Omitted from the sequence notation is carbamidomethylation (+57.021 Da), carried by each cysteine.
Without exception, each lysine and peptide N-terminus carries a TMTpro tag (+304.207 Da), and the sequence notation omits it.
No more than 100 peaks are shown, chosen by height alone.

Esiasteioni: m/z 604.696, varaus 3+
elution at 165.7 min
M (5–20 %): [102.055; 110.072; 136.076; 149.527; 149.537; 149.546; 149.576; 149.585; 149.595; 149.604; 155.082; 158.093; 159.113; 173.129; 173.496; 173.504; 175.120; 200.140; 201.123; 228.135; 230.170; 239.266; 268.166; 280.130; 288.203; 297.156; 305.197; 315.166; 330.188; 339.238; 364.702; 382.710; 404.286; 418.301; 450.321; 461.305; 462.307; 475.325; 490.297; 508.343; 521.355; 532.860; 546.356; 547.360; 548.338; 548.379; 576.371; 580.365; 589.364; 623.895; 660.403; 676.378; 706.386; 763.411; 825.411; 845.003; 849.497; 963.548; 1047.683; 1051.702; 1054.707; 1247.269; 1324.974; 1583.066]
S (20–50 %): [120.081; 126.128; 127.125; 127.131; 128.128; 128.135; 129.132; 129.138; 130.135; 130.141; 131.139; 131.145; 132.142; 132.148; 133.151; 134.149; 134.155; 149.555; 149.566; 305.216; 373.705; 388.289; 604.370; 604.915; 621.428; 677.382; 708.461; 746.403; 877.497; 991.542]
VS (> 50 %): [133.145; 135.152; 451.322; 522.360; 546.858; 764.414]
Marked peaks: 451.322 = y1, 522.360 = y2, 621.428 = y3, 708.461 = y4, 404.286 = b1, 461.305 = b2, 548.338 = b3, 677.382 = b4, 764.414 = b5, 877.497 = b6, 991.542 = b7, 746.403 = b5-H2O, 963.548 = a7, 173.129 = int. SL-CO, 200.140 = int. LN-CO, 201.123 = int. SL, 228.135 = int. LN, 297.156 = int. SLN-H2O, 315.166 = int. SLN, 102.055 = immonium E, 305.216 = tag ion, 126.128 = tag reporter, 127.125 = tag reporter, 127.131 = tag reporter, 128.128 = tag reporter, 128.135 = tag reporter, 129.132 = tag reporter, 129.138 = tag reporter, 130.135 = tag reporter, 130.141 = tag reporter, 131.139 = tag reporter, 131.145 = tag reporter, 132.142 = tag reporter, 132.148 = tag reporter, 133.145 = tag reporter, 133.151 = tag reporter, 134.149 = tag reporter, 134.155 = tag reporter, 135.152 = tag reporter, 462.307 = b2 M+1
Proposed peptides:
1. VGSESLNLSVAK (almost certain)
Mods: only the fixed ones | Intensity explained: 66% | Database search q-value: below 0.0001 | Protein match: DNA-directed RNA polymerase I subunit RPA49 (Polr1e, Q8K202) | Location: 222-233 | Taxon: Mus musculus | Residues the ladder does not order: none

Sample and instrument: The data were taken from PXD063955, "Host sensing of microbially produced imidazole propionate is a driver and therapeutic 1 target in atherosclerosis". Derived from Mus musculus. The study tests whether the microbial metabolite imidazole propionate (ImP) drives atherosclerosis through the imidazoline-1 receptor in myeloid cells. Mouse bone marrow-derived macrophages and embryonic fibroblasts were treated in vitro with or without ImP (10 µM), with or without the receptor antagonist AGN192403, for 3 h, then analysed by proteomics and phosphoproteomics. Enzyme: trypsin. The instrument was Orbitrap Fusion, and the fragmentation method was HCD.